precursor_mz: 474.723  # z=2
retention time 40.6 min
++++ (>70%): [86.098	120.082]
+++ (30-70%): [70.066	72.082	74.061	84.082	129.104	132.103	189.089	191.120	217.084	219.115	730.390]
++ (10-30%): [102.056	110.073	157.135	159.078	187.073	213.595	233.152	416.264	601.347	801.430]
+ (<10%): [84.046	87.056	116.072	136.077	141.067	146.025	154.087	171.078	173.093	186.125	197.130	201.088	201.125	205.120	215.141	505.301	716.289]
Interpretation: SEEGAGNATL
Posterior probability: 90%
Chemical formula: C37H61N11O18
Intensity explained: 35%
Bonds covered: 3 of 9
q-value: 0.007
Protein: Insulin-like growth factor-binding protein 3 receptor (TMEM219, Q86XT9)
Species: Homo sapiens
Marked peaks:
132.103 → y(1) +L
233.152 → y(2) +T
217.084 → b(2) +SE
716.289 → b(8)
215.141 → y(2)-H2O
189.089 → a(2)
74.061 → T immonium
84.046 → E-H2O immonium
86.098 → L/I immonium
87.056 → N immonium
102.056 → E immonium

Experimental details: The biological material was derived from Homo sapiens. The sample: strain: HAP1; material: cultured cells; extract: HLA class I immunopeptides (W6/32 immunoprecipitation). The peptides went into the measurement without being digested by a protease. Mass spectrometer: Q Exactive HF. Fragmentation method: HCD.